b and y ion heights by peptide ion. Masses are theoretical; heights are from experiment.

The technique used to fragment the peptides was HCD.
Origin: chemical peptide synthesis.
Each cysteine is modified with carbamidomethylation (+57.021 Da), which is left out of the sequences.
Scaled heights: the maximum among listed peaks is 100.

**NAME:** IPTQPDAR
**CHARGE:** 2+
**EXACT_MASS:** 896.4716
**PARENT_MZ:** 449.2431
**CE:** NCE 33
m/z (Th)	I(rel) (%)	annotation
175.119	8	y1
211.144	8	b2
229.622	3	y4++
246.156	100	y2
312.192	4	b3
344.175	2	y6++
361.183	5	y3
392.701	75	y7++
440.250	4	b4
458.236	85	y4
586.294	45	y5
652.330	2	b6
687.342	96	y6
784.395	60	y7
END

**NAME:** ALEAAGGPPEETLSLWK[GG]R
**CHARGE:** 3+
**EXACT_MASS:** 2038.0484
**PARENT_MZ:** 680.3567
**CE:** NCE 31
m/z (Th)	I(rel) (%)	annotation
175.119	9	y1
185.128	35	b2
302.172	2	y3++
314.171	18	b3
385.208	9	b4
417.257	12	y2
456.245	6	b5
513.267	2	b6
570.288	3	b7
603.336	30	y3
686.865	6	y10++
716.420	14	y4
735.391	100	y11++
763.902	11	y12++
764.394	8	b9
792.412	14	y13++
803.452	41	y5
827.931	11	y14++
863.450	8	y15++
893.436	2	b10
916.536	14	y6
927.971	4	y16++
1017.584	16	y7
1146.627	8	y8
1275.669	2	y9
1372.722	15	y10
END

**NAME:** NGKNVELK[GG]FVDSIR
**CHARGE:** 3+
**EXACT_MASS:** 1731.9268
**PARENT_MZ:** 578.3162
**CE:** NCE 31
m/z (Th)	I(rel) (%)	annotation
172.072	2	b2
175.119	6	y1
288.203	3	y2
300.167	3	b3
321.664	2	b6++
368.703	2	y6++
375.235	17	y3
378.206	1	b7++
414.210	4	b4
489.772	17	y7++
490.262	50	y4
499.275	8	b8++
513.278	11	b5
546.314	9	y8++
572.809	3	b9++
589.330	55	y5
642.321	17	b6
660.370	3	y10++
717.391	3	y11++
736.399	100	y6
755.405	20	b7
781.438	5	y12++
809.949	12	y13++
978.537	14	y7
997.543	3	b8
1091.621	4	y8
1220.663	1	y9
END

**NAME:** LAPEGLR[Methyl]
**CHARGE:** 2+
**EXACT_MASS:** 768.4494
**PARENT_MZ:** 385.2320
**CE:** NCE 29
m/z (Th)	I(rel) (%)	annotation
185.128	11	b2
189.135	6	y1
293.171	100	y5++
302.219	1	y2
328.690	2	y6++
359.240	39	y3
488.283	55	y4
585.336	60	y5
656.373	5	y6
END

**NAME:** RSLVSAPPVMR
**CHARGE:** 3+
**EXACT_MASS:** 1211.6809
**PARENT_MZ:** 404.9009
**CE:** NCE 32
m/z (Th)	I(rel) (%)	annotation
175.119	19	y1
244.140	2	b2
251.644	16	y4++
272.166	3	b5++
300.170	36	y5++
306.159	6	y2
357.224	21	b3
405.228	14	y3
456.293	13	b4
502.281	100	y4
543.325	30	b5
599.333	46	y5
614.362	37	b6
670.370	3	y6
757.403	5	y7
END

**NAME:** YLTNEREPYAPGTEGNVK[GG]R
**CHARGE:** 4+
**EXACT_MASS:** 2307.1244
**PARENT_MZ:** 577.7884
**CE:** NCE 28
m/z (Th)	I(rel) (%)	annotation
175.119	6	y1
258.666	2	y3++
277.155	21	b2
315.688	3	y4++
344.198	5	y5++
357.856	4	y9+++
378.202	3	b3
408.720	2	y6++
417.257	19	y2
453.719	1	b7++
459.244	3	y7++
468.241	1	y12+++
487.754	2	y8++
502.246	5	b8++
516.325	10	y3
536.281	100	y9++
563.289	3	y14+++
571.799	13	y10++
583.777	4	b9++
606.303	1	y15+++
619.296	8	b10++
630.368	13	y4
644.317	2	y16+++
653.331	1	y11++
678.000	11	y17+++
687.390	40	y5
696.333	3	b12++
701.857	2	y12++
715.694	3	y18+++
746.857	3	b13++
777.389	1	b6
816.432	16	y6
839.889	1	b15++
844.429	1	y14++
906.432	6	b7
917.480	5	y7
965.972	2	y16++
974.501	10	y8
1003.484	3	b8
1071.554	20	y9
1142.591	2	y10
1166.548	4	b9
1237.585	15	b10
END

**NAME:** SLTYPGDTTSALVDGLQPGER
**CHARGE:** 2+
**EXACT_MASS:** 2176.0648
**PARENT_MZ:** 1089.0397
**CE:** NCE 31
m/z (Th)	I(rel) (%)	annotation
175.119	13	y1
201.123	36	b2
302.171	54	b3
361.183	5	y3
458.236	100	y4
465.234	3	b4
562.287	2	b5
586.294	22	y5
699.378	4	y6
734.336	2	b7
756.400	94	y7
856.926	36	y17++
871.427	53	y8
938.458	14	y18++
970.495	46	y9
1083.579	36	y10
1154.616	23	y11
1207.584	1	b12
1241.648	30	y12
1342.696	21	y13
1443.744	20	y14
1558.771	6	y15
1615.792	13	y16
1712.845	69	y17
1875.908	2	y18
END

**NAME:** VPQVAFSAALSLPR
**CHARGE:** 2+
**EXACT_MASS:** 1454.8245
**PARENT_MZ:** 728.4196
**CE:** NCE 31
m/z (Th)	I(rel) (%)	annotation
175.119	7	y1
197.128	17	b2
272.172	20	y2
325.187	86	b3
385.256	8	y3
424.255	32	b4
472.288	17	y4
495.293	22	b5
585.372	13	y5
630.359	6	y12++
642.361	7	b6
656.409	20	y6
678.885	93	y13++
727.446	25	y7
729.393	4	b7
800.430	2	b8
814.478	59	y8
871.467	2	b9
961.547	68	y9
984.551	2	b10
1032.584	100	y10
1131.652	57	y11
1259.711	29	y12
1356.763	3	y13
END

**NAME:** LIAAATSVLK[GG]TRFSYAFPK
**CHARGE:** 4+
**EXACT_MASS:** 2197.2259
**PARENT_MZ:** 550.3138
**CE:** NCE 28
m/z (Th)	I(rel) (%)	annotation
147.113	9	y1
227.175	45	b2
244.166	26	y2
298.213	7	b3
369.250	6	b4
440.287	5	b5
491.273	14	y11+++
508.272	2	y8++
524.296	5	y12+++
558.795	19	y9++
586.989	11	y14+++
610.668	11	y15+++
652.363	33	b17+++
658.027	27	y17+++
679.864	49	y10++
695.721	8	y18+++
736.406	100	y11++
785.941	31	y12++
829.457	78	y13++
859.435	5	y7
879.981	59	y14++
915.499	56	y15++
951.018	13	y16++
986.536	5	y17++
END

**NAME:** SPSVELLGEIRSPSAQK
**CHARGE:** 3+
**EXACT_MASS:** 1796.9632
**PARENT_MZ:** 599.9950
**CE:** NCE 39
m/z (Th)	I(rel) (%)	annotation
147.113	45	y1
185.092	100	b2
272.124	30	b3
275.171	9	y2
346.208	10	y3
371.193	5	b4
433.241	3	y4
443.759	10	y8++
500.235	6	b5
508.280	4	y9++
530.293	11	y5
536.791	18	y10++
593.333	24	y11++
613.319	4	b6
617.325	11	y6
649.875	23	y12++
714.396	19	y13++
726.403	1	b7
763.930	9	y14++
773.426	12	y7
807.446	10	y15++
886.510	26	y8
1015.553	10	y9
1025.551	4	b10
1072.575	73	y10
1185.659	39	y11
1268.684	2	b12
1298.743	12	y12
1427.785	7	y13
END

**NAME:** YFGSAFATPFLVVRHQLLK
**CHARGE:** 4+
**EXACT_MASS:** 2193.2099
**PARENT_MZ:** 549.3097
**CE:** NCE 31
m/z (Th)	I(rel) (%)	annotation
311.139	15	b2
368.160	4	b3
450.619	3	y11+++
455.193	1	b4
484.301	61	y12+++
507.980	4	y13+++
526.230	11	b5
553.364	1	y9++
638.398	2	y5
673.298	10	b6
675.424	3	y11++
725.948	100	y12++
744.335	7	b7
761.467	30	y13++
835.001	22	y14++
870.520	8	y15++
914.036	3	y16++
942.546	3	y17++
END

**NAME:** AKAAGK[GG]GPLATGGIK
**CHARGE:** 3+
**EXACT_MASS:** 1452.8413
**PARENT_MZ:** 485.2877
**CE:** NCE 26
m/z (Th)	I(rel) (%)	annotation
147.113	7	y1
200.139	38	b2
271.176	9	b3
321.190	21	b6++
342.214	16	b4
349.701	12	b7++
374.240	13	y4
378.734	63	y8++
398.227	13	b8++
399.235	6	b5
407.245	17	y9++
454.769	26	b9++
475.287	39	y5
490.288	13	b10++
528.314	15	y10++
546.325	100	y6
556.825	33	y11++
592.343	23	y12++
597.833	5	b13++
627.862	96	y13++
641.373	26	b6
654.375	4	b14++
659.409	43	y7
691.909	6	y14++
698.394	35	b7
756.461	62	y8
813.483	76	y9
END

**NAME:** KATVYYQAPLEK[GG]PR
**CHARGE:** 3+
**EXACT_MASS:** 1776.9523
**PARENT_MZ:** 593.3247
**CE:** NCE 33
m/z (Th)	I(rel) (%)	annotation
175.119	2	y1
200.139	1	b2
272.172	12	y2
301.187	2	b3
363.695	3	b6++
378.722	1	y5++
400.255	7	b4
427.248	47	y6++
462.767	3	y7++
463.243	2	b8++
514.310	16	y3
563.319	36	b5
643.352	40	y4
726.382	23	b6
756.436	29	y5
853.489	100	y6
924.526	17	y7
925.478	13	b8
1052.585	2	y8
END

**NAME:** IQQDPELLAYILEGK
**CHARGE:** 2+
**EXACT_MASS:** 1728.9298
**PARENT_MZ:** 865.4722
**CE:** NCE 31
m/z (Th)	I(rel) (%)	annotation
147.113	3	y1
204.134	21	y2
242.150	100	b2
333.177	16	y3
370.208	13	b3
446.261	30	y4
485.235	17	b4
559.345	23	y5
623.358	10	y11++
711.331	3	b6
722.408	30	y6
793.445	36	y7
824.415	4	b7
906.529	28	y8
937.499	2	b8
1008.536	2	b9
1019.614	17	y9
1148.656	7	y10
1171.599	2	b10
1245.709	84	y11
1360.736	21	y12
1488.794	19	y13
END